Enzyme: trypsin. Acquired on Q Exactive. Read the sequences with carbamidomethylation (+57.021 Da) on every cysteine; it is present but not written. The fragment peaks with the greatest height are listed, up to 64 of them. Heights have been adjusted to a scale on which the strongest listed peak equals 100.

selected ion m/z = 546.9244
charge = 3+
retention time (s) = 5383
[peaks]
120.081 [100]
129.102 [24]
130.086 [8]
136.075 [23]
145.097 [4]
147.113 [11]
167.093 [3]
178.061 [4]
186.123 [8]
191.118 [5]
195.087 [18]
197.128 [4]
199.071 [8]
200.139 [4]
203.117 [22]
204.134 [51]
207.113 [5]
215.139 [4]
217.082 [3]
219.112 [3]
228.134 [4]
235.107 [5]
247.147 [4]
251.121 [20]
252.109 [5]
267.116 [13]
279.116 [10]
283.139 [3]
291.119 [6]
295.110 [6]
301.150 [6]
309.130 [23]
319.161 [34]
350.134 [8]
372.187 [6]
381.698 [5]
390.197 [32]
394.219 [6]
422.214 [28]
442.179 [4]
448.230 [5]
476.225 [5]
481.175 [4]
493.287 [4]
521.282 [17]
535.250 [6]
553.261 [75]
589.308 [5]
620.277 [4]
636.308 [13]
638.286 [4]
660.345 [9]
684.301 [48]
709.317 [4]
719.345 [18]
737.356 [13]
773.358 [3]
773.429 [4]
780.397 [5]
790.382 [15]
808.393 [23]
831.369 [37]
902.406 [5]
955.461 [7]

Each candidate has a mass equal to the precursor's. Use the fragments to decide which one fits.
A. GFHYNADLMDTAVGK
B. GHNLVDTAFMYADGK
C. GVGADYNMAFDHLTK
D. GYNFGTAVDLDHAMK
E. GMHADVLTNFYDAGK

(B)
Count the b and y ions that match: 2 for A, 16 for B, 1 for C, 1 for D and 4 for E.

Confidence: 0.99
Matched peaks: 147.113 y1; 204.134 y2; 319.161 y3; 390.197 y4; 553.261 y5; 684.301 y6; 831.369 y7; 902.406 y8; 195.087 b2; 309.130 b3; 422.214 b4; 521.282 b5; 636.308 b6; 737.356 b7; 808.393 b8; 955.461 b9; 129.102 y1-H2O; 130.086 y1-NH3; 186.123 y2-H2O; 301.150 y3-H2O; 372.187 y4-H2O; 535.250 y5-H2O; 291.119 b3-H2O; 719.345 b7-H2O; 790.382 b8-H2O; 709.317 b13-H2O^2; 167.093 a2; 394.219 a4; 493.287 a5; 780.397 a8; 191.118 internal-AF-CO; 199.071 internal-DT-H2O; 200.139 internal-NL-CO; 207.113 internal-YA-CO; 217.082 internal-DT; 219.112 internal-AF; 228.134 internal-NL; 235.107 internal-YA; 251.121 internal-FM-CO; 252.109 internal-HN; 267.116 internal-MY-CO; 279.116 internal-FM; 295.110 internal-MY; 350.134 internal-YAD; 442.179 internal-FMY; 481.175 internal-MYAD; 120.081 F immonium; 136.075 Y immonium